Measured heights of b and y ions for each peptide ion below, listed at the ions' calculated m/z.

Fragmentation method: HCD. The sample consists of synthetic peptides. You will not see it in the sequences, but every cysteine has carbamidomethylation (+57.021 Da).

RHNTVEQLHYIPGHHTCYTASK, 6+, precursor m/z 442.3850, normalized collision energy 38
147.113(100) <y1> / 147.587(10) <b2²⁺> /
204.609(17) <b3²⁺> / 234.145(65) <y2> /
255.133(29) <b4²⁺> / 294.167(24) <b2> /
304.667(6) <b5²⁺> / 305.182(41) <y3> /
369.188(8) <b6²⁺> / 372.528(10) <b9³⁺> /
406.230(23) <y4> / 408.210(22) <b3> /
426.883(4) <b10³⁺> / 433.217(28) <b7²⁺> /
489.759(10) <b8²⁺> / 509.258(23) <b4> /
512.242(7) <y13³⁺> / 558.289(45) <b9²⁺> /
569.293(4) <y5> / 639.821(25) <b10²⁺> /
696.363(9) <b11²⁺> / 737.369(14) <b6> /
773.400(5) <b13²⁺> / 865.427(14) <b7> /
978.512(20) <b8>

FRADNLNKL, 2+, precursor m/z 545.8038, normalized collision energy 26
132.102(4) <y1> / 260.197(29) <y2> /
304.177(4) <b2> / 374.240(10) <y3> /
480.257(14) <b8²⁺> / 490.241(15) <b4> /
601.367(8) <y5> / 604.284(20) <b5> /
717.368(60) <b6> / 787.431(5) <y7> /
831.411(100) <b7> / 959.506(9) <b8>

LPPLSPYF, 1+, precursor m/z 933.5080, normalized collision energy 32
211.144(45) <b2> / 308.197(37) <b3> /
329.150(13) <y2> / 421.281(13) <b4> /
426.202(35) <y3> / 508.313(36) <b5> /
513.234(19) <y4> / 605.366(2) <b6> /
723.371(12) <y6> / 768.429(4) <b7> /
820.424(100) <y7>

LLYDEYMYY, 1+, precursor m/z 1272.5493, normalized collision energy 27
182.081(2) <y1> / 227.175(32) <b2> /
345.145(34) <y2> / 390.239(25) <b3> /
476.185(15) <y3> / 505.266(40) <b4> /
634.308(95) <b5> / 639.248(31) <y4> /
797.372(100) <b6> / 928.412(64) <b7> /
1091.475(16) <b8>

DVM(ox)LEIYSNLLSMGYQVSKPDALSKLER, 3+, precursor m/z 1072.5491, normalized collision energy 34
175.119(21) <y1> / 215.103(22) <b2> /
304.162(5) <y2> / 362.138(100) <b3> /
417.246(4) <y3> / 475.222(25) <b4> /
514.790(4) <y9²⁺> / 545.341(4) <y4> /
604.265(32) <b5> / 632.373(9) <y5> /
717.349(10) <b6> / 735.917(3) <y13²⁺> /
745.457(5) <y6> / 816.494(26) <y7> /
845.960(9) <y15²⁺> / 911.480(6) <y16²⁺> /
954.996(15) <y17²⁺> / 1011.538(15) <y18²⁺> /
1028.573(62) <y9> / 1068.080(6) <y19²⁺> /
1125.102(5) <y20²⁺> / 1156.668(9) <y10> /
1168.618(20) <y21²⁺> / 1243.700(25) <y11> /
1250.149(20) <y22²⁺> / 1306.691(13) <y23²⁺> /
1342.769(13) <y12> / 1371.213(8) <y24²⁺> /
1427.755(4) <y25²⁺> / 1470.828(8) <y13> /
1633.891(5) <y14> / 1690.912(15) <y15> /
1821.953(3) <y16> / 1908.985(8) <y17>

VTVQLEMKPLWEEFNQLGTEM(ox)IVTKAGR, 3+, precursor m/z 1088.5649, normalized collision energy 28
175.119(33) <y1> / 201.123(80) <b2> /
232.140(39) <y2> / 300.192(8) <b3> /
303.178(64) <y3> / 428.250(53) <b4> /
431.272(28) <y4> / 532.320(71) <y5> /
541.334(29) <b5> / 589.814(18) <y11²⁺> /
631.389(59) <y6> / 646.356(18) <y12²⁺> /
670.377(41) <b6> / 710.385(9) <y13²⁺> /
744.473(29) <y7> / 767.406(14) <y14²⁺> /
801.417(33) <b7> / 865.945(7) <b14²⁺> /
891.508(23) <y8> / 905.462(10) <y16²⁺> /
929.512(18) <b8> / 986.995(17) <b16²⁺> /
1020.551(20) <y9> / 1121.598(20) <y10> /
1122.572(16) <b19²⁺> / 1139.649(11) <b10> /
1168.091(42) <y20²⁺> / 1178.620(100) <y11> /
1232.139(12) <y21²⁺> / 1291.704(35) <y12> /
1297.659(16) <y22²⁺> / 1325.729(15) <b11> /
1362.180(18) <y23²⁺> / 1418.722(15) <y24²⁺> /
1482.752(11) <y25²⁺> / 1533.805(18) <y14> /
1583.814(9) <b13>

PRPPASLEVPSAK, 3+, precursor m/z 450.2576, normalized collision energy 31
147.113(36) <y1> / 201.621(11) <y4²⁺> /
218.150(7) <y2> / 251.155(5) <y5²⁺> /
254.161(19) <b2> / 260.156(15) <b5²⁺> /
303.672(15) <b6²⁺> / 305.182(7) <y3> /
351.214(14) <b3> / 360.214(5) <b7²⁺> /
402.235(100) <y4> / 424.735(19) <b8²⁺> /
474.269(6) <b9²⁺> / 501.303(30) <y5> /
519.304(25) <b5> / 548.306(7) <y11²⁺> /
606.336(50) <b6> / 630.346(51) <y6> /
719.420(16) <b7> / 830.462(15) <y8> /
848.462(27) <b8>

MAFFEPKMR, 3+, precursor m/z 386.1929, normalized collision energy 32
175.119(21) <y1> / 203.085(8) <b2> /
266.157(20) <y4²⁺> / 306.159(11) <y2> /
350.153(2) <b3> / 404.213(8) <y6²⁺> /
434.254(11) <y3> / 477.747(5) <y7²⁺> /
513.266(3) <y8²⁺> / 531.307(100) <y4> /
660.350(31) <y5> / 807.418(38) <y6> /
954.487(2) <y7>

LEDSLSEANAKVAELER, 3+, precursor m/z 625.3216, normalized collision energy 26
175.119(1) <y1> / 243.134(28) <b2> /
304.162(1) <y2> / 309.166(1) <y5²⁺> /
358.161(6) <b3> / 417.246(1) <y3> /
422.748(1) <y7²⁺> / 445.193(3) <b4> /
458.267(1) <y8²⁺> / 515.288(1) <y9²⁺> /
546.288(1) <y4> / 550.807(4) <y10²⁺> /
558.277(2) <b5> / 615.328(5) <y11²⁺> /
617.325(4) <y5> / 645.309(1) <b6> /
658.844(33) <y12²⁺> / 715.386(12) <y13²⁺> /
716.394(6) <y6> / 758.902(18) <y14²⁺> /
816.415(100) <y15²⁺> / 844.489(2) <y7> /
845.389(1) <b8> / 880.937(25) <y16²⁺> /
915.526(1) <y8> / 1029.569(1) <y9> /
1030.469(1) <b10> / 1100.606(1) <y10> /
1229.648(1) <y11> / 1316.680(1) <y12>

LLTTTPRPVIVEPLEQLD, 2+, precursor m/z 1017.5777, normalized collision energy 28
134.045(5) <y1> / 227.175(9) <b2> /
247.129(8) <y2> / 328.223(4) <b3> /
375.187(13) <y3> / 504.230(5) <y4> /
530.318(4) <b5> / 660.898(9) <b12²⁺> /
709.424(12) <b13²⁺> / 714.367(44) <y6> /
752.922(3) <y13²⁺> / 765.966(5) <b14²⁺> /
783.472(5) <b7> / 830.488(9) <b15²⁺> /
843.409(8) <y7> / 894.517(16) <b16²⁺> /
904.494(2) <y16²⁺> / 951.059(18) <b17²⁺> /
979.594(7) <b9> / 1092.678(15) <b10> /
1191.746(30) <b11> / 1320.789(100) <b12> /
1504.837(9) <y13> / 1530.925(15) <b14> /
1605.885(2) <y14> / 1659.968(17) <b15> /
1788.027(2) <b16>

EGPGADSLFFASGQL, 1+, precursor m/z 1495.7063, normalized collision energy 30
260.160(6) <y2> / 341.146(100) <b4> /
404.214(8) <y4> / 412.183(10) <b5> /
475.251(9) <y5> / 527.210(15) <b6> /
614.242(10) <b7> / 727.326(25) <b8> /
769.388(6) <y7> / 874.394(17) <b9> /
1021.463(5) <b10>

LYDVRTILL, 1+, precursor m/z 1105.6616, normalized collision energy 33
245.186(1) <y2> / 277.155(1) <b2> /
392.182(5) <b3> / 491.250(1) <b4> /
615.419(2) <y5> / 647.351(7) <b5> /
714.487(100) <y6> / 748.399(2) <b6> /
829.514(2) <y7> / 861.483(3) <b7> /
974.567(6) <b8> / 992.578(16) <y8>

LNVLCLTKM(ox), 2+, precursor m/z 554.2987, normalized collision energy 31
166.053(15) <y1> / 228.134(100) <b2> /
294.148(23) <y2> / 327.203(40) <b3> /
334.659(3) <y5²⁺> / 391.201(2) <y6²⁺> /
395.196(22) <y3> / 440.287(3) <b4> /
440.735(2) <y7²⁺> / 497.757(1) <y8²⁺> /
508.280(15) <y4> / 600.317(2) <b5> /
668.311(48) <y5> / 713.401(1) <b6> /
781.395(42) <y6> / 814.449(1) <b7> /
880.463(25) <y7> / 994.506(9) <y8>